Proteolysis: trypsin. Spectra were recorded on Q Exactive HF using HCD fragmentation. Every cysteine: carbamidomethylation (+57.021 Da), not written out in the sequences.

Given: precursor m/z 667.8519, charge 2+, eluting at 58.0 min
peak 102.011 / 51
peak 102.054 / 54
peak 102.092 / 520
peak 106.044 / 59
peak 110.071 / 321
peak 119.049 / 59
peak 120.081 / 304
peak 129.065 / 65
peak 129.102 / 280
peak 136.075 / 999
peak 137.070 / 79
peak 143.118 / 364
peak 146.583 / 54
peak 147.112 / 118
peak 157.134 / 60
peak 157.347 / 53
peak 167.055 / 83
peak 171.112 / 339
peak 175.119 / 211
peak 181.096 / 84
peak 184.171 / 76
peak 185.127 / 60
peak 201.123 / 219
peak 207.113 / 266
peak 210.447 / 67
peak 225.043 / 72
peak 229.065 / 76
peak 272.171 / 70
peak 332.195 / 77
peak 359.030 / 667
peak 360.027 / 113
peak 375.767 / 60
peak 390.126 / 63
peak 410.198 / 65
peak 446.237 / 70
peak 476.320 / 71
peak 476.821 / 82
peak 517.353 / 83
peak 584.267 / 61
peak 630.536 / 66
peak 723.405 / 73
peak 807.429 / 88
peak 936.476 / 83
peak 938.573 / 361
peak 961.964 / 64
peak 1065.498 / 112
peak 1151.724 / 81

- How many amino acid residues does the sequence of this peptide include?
  12 residues in total.

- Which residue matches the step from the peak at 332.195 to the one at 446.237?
  The step is 114.042; asparagine (N) has residue mass 114.043 and matches it.

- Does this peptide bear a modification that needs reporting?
  No, none to report.

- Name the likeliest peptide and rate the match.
  GLVEETFLNGQK
Posterior probability: 99%

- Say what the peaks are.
  147.112 → y1
332.195 → y3
446.237 → y4
807.429 → y7
936.476 → y8
171.112 → b2
129.102 → y1-H2O
143.118 → a2
102.054 → imm. E
120.081 → imm. F

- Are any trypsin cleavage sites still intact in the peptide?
  It has none.

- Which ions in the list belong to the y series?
  y1, y3, y4, y7 and y8.

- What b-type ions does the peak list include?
  b2.